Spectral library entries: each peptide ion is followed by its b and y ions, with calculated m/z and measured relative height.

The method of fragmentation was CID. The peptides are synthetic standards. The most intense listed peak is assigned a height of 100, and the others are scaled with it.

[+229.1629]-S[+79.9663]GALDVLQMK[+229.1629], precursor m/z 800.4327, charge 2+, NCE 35
376.276 39 y1
397.169 14 b1
454.190 1 b2
481.781 1 y6²⁺
507.316 27 y2
525.227 13 b3
573.841 13 y8²⁺
602.352 3 y9²⁺
635.375 22 y3
638.311 23 b4
748.459 40 y4
753.338 100 b5
847.527 67 y5
852.407 15 b6
962.554 18 y6
965.491 14 b7
1075.638 16 y7
1093.549 9 b8
1146.675 5 y8
1203.697 21 y9
1224.590 12 b9

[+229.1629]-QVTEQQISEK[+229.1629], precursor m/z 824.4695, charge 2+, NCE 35
358.229 36 b1
376.276 34 y1
457.297 25 b2
481.279 26 y6²⁺
505.318 12 y2
558.345 14 b3
592.350 53 y3
645.859 1 y9²⁺
687.387 32 b4
705.434 26 y4
815.446 100 b5
833.493 12 y5
943.505 35 b6
961.552 27 y6
1056.589 30 b7
1090.594 13 y7
1143.621 8 b8
1191.642 40 y8
1272.663 23 b9
1290.710 34 y9

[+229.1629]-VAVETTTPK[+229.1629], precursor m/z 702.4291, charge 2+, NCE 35
329.239 26 b1
376.276 47 y1
400.276 36 b2
473.328 100 y2
499.344 33 b3
502.795 2 y7²⁺
538.313 2 y8²⁺
574.376 17 y3
628.387 45 b4
675.424 31 y4
729.434 17 b5
776.472 35 y5
830.482 15 b6
905.514 36 y6
931.530 30 b7
1004.583 20 y7
1028.583 11 b8
1075.620 35 y8

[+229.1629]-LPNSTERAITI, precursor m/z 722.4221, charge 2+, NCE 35
233.150 1 y2
343.254 35 b1
514.290 11 b7²⁺
549.809 10 b8²⁺
551.299 2 y10²⁺
554.350 3 b3
573.372 10 y5
606.351 23 b9²⁺
641.382 3 b4
656.875 12 b10²⁺
702.414 2 y6
742.430 3 b5
803.462 2 y7
871.472 10 b6
890.494 3 y8
1004.537 3 y9
1101.590 100 y10
1211.695 2 b9

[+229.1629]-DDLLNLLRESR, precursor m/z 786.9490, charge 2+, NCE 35
262.151 18 y2
330.693 1 y5²⁺
345.197 22 b1
391.194 4 y3
444.257 2 y7²⁺
460.224 47 b2
547.295 3 y4
557.341 51 y9²⁺
573.308 6 b3
591.856 7 b8²⁺
614.854 100 y10²⁺
656.377 6 b9²⁺
660.379 3 y5
686.392 7 b4
699.893 24 b10²⁺
773.463 5 y6
800.435 8 b5
887.506 4 y7
913.519 10 b6
1000.590 6 y8
1026.603 7 b7
1113.674 32 y9
1182.704 4 b8
1228.701 15 y10
1311.747 29 b9
1398.779 8 b10

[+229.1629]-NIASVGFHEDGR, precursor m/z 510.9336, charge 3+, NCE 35
175.119 4 y1
232.140 64 y2
307.138 32 y5²⁺
344.213 4 b1
347.167 12 y3
380.672 20 y6²⁺
409.183 20 y7²⁺
457.297 13 b2
458.717 16 y8²⁺
476.210 36 y4
502.233 16 y9²⁺
528.334 33 b3
537.752 1 y10²⁺
592.817 14 b9²⁺
594.294 3 y11²⁺
613.269 39 y5
615.366 32 b4
650.330 100 b10²⁺
678.841 9 b11²⁺
714.435 14 b5
760.337 10 y6
771.456 32 b6
817.359 26 y7
918.525 22 b7
1003.459 3 y9

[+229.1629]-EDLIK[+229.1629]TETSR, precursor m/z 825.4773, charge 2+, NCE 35
262.151 1 y2
359.213 13 b1
363.199 22 y3
474.240 78 b2
475.777 12 y6²⁺
492.241 6 y4
529.337 6 b5²⁺
532.319 3 y7²⁺
579.860 7 b6²⁺
587.324 18 b3
588.861 100 y8²⁺
593.289 15 y5
644.382 15 b7²⁺
646.375 33 y9²⁺
694.906 8 b8²⁺
700.408 16 b4
738.422 27 b9²⁺
950.547 22 y6
1057.666 16 b5
1063.631 15 y7
1158.714 7 b6
1176.715 69 y8
1287.756 25 b7
1291.742 18 y9
1388.804 4 b8
1475.836 17 b9

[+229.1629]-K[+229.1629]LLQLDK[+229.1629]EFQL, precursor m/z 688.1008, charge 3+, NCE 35
260.160 2 y2
294.218 9 b1²⁺
350.760 14 b2²⁺
407.229 35 y3
471.331 58 b4²⁺
527.873 23 b5²⁺
536.271 5 y4
561.324 5 y7²⁺
585.387 100 b6²⁺
587.428 28 b1
625.353 5 y8²⁺
681.895 21 y9²⁺
700.512 5 b2
764.016 12 b7²⁺
813.596 7 b3
828.537 28 b8²⁺
893.529 35 y5
902.071 26 b9²⁺
941.655 5 b4
966.100 7 b10²⁺
1008.556 16 y6
1121.640 12 y7
1169.766 7 b6
1249.699 7 y8

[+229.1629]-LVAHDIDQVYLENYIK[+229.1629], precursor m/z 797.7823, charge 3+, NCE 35
343.254 1 b1
376.276 25 y1
383.226 7 b5²⁺
439.768 3 b6²⁺
442.323 2 b2
489.360 38 y2
497.282 14 b7²⁺
513.360 3 b3
561.311 50 b8²⁺
586.332 2 y7²⁺
610.845 44 b9²⁺
650.419 3 b4
652.423 15 y3
692.377 39 b10²⁺
748.919 20 b11²⁺
765.446 5 b5
766.466 25 y4
813.440 19 b12²⁺
813.951 21 y11²⁺
870.462 43 b13²⁺
871.464 8 y12²⁺
878.530 12 b6
895.509 25 y5
951.994 100 b14²⁺
993.557 6 b7
1008.593 57 y6
1121.615 3 b8
1171.656 17 y7
1220.684 7 b9
1270.724 2 y8
1383.747 2 b10

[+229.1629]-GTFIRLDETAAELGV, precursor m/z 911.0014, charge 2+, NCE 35
516.806 9 b7²⁺
535.308 2 b3
581.327 3 b8²⁺
631.851 3 b9²⁺
648.392 2 b4
667.369 9 b10²⁺
702.888 19 b11²⁺
767.909 100 y14²⁺
804.493 2 b5
823.951 50 b13²⁺
852.462 30 b14²⁺
1032.604 9 b7
1161.646 2 b8
1173.611 1 y11
1262.694 1 b9
1333.731 2 b10
1404.768 3 b11
1533.811 4 b12
1534.811 3 y14

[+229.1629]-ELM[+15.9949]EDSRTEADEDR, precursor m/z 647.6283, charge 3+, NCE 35
290.146 8 y2
419.188 11 y3
539.742 100 y9²⁺
597.255 4 y10²⁺
605.253 3 y5
668.816 3 b9²⁺
748.375 1 b4
761.848 12 b11²⁺
826.370 9 b12²⁺
835.343 3 y7
863.402 27 b5
883.883 9 b13²⁺

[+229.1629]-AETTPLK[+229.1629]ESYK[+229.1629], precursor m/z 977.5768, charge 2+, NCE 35
301.207 7 b1
376.276 19 y1
430.250 23 b2
531.298 25 b3
539.339 13 y2
556.839 3 y5²⁺
600.374 7 b7²⁺
626.371 36 y3
632.345 32 b4
661.908 46 y7²⁺
664.895 23 b8²⁺
708.411 9 b9²⁺
712.432 15 y8²⁺
755.414 21 y4
762.956 36 y9²⁺
789.943 13 b10²⁺
827.477 25 y10²⁺
842.482 7 b6
1112.672 18 y5
1199.740 16 b7
1225.756 5 y6
1322.808 100 y7
1328.783 48 b8
1415.815 8 b9
1423.856 22 y8
1524.904 25 y9
1578.878 16 b10
1653.946 16 y10